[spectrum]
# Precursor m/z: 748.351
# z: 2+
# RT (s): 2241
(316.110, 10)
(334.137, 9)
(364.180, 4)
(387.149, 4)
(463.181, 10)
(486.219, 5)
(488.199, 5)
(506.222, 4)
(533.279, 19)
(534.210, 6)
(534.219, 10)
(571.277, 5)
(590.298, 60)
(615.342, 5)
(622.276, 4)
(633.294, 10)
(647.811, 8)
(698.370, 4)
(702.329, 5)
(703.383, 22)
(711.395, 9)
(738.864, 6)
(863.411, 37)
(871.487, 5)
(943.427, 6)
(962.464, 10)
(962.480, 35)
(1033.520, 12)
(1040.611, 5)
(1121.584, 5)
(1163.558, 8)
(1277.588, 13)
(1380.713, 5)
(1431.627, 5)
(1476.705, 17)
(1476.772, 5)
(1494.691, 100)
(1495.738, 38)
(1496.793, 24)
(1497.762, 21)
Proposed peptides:
  FADEAVC[Carbamidomethyl]IGPAMSK, 99%
Elemental formula: C64H102N16O21S2; Intensity explained: 43%; Bonds covered: 8 of 13; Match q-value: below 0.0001; Organism: Chryseobacterium nematophagum; Neutral mass: 1494.687 Da; Residues whose order the peaks leave open: F1-A2, P10-K14
Fragment assignments: 590.298: y6; 863.411: y8; 962.480: y9; 703.383: y7; 533.279: y5; 1277.588: y12; 1033.520: y10; 633.294: b6; 534.219: b5; 463.181: b4; 334.137: b3; 387.149: int(ADEA); 506.222: a5

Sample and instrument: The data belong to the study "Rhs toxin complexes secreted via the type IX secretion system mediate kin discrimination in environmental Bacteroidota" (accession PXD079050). Species sampled: Chryseobacterium nematophagum. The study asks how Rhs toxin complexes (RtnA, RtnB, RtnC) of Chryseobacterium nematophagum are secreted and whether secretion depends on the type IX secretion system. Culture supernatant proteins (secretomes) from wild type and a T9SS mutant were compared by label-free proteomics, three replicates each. The sample: material: culture supernatant (secreted proteins); time: overnight culture; extract: TCA precipitation. For digestion, trypsin was used. Instrument used: timsTOF HT.